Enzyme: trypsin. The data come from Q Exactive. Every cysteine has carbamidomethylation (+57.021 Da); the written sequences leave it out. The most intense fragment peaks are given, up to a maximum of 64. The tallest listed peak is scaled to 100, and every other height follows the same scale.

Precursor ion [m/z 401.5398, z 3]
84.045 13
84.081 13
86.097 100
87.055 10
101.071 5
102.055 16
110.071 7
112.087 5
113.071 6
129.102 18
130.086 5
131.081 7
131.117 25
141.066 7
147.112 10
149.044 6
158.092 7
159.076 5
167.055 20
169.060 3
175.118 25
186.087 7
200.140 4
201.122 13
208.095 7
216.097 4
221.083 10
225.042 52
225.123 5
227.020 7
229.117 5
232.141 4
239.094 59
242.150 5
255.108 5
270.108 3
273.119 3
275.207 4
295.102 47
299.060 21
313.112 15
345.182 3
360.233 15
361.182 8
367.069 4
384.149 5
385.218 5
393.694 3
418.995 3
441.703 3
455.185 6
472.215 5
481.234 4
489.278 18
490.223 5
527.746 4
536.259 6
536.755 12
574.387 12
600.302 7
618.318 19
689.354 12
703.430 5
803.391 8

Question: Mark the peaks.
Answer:
* 84.05 = E-H2O immonium
* 84.08 = K-NH3 immonium
* 86.10 = L/I immonium
* 87.06 = N immonium
* 101.07 = Q immonium
* 102.06 = E immonium
* 112.09 = R-NH3 immonium
* 129.10 = y1-H2O
* 130.09 = y1-NH3
* 147.11 = y1
* 225.12 = b2-NH3
* 242.15 = b2
* 255.11 = int(GTN-H2O)
* 273.12 = int(GTN)
* 345.18 = y6++
* 360.23 = y3
* 393.69 = y7-NH3++
* 472.22 = int(EEGR)
* 481.23 = y9++
* 489.28 = y4
* 536.26 = y10-H2O++
* 536.76 = y10-NH3++
* 600.30 = y5-H2O
* 618.32 = y5
* 689.35 = y6
* 803.39 = y7

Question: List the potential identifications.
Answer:
  LQGTNAEEGRK: 99%